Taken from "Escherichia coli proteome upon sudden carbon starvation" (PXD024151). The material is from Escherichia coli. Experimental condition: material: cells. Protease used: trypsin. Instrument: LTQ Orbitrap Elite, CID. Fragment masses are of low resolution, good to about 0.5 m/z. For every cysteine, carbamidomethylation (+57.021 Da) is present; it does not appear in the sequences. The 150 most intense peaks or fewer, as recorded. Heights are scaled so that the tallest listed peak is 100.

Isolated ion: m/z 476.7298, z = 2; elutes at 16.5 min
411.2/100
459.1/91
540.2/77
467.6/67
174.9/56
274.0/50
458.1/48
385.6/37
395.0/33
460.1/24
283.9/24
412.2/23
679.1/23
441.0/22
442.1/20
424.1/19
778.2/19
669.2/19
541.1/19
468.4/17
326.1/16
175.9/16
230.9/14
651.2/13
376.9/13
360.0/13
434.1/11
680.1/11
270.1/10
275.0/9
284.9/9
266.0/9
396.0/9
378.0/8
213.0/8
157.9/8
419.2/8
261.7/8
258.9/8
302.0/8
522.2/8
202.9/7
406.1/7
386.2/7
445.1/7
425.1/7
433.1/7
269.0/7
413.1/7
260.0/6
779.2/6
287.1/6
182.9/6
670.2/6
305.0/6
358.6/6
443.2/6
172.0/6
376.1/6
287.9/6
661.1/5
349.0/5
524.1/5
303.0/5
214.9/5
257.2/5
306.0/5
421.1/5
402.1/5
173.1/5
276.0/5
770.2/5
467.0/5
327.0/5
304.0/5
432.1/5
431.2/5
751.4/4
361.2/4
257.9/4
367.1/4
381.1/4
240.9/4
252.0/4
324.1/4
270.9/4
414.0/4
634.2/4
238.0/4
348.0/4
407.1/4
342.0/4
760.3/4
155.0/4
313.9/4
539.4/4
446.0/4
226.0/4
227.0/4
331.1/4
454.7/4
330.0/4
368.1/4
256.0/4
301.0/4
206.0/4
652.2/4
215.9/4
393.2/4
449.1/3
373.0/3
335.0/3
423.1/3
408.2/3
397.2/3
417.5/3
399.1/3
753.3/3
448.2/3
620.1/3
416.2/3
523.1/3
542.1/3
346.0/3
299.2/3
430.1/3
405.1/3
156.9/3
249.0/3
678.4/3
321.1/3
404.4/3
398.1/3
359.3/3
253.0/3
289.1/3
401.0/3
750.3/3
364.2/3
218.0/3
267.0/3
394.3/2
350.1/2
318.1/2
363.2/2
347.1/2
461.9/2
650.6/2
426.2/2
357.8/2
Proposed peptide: [Gln->pyro-Glu]-QATEEHVR [0.99]
Modifications: cyclisation to pyroglutamate on the N-terminus; Calculated mass: 951.4410 Da; Error: +4.2 ppm; Bond coverage: 6 of 7; Protein: Oxaloacetate tautomerase YcgM (ycgM, P76004); Organism: Escherichia coli; Precursor neutral mass: 951.445 Da
Interpreted peaks: 411.2 [y3] | 540.2 [y4] | 467.6 [precursor-18^2] | 174.9 [y1] | 274.0 [y2] | 385.6 [y6^2] | 395.0 [b4-18] | 283.9 [b3] | 412.2 [y3 M+1] | 679.1 [b6] | 778.2 [b7] | 669.2 [y5] | 541.1 [y4 M+1] | 680.1 [b6 M+1] | 266.0 [b3-18] | 522.2 [y4-18] | 779.2 [b7 M+1] | 670.2 [y5 M+1] | 661.1 [b6-18] | 524.1 [b5-18] | 770.2 [y6]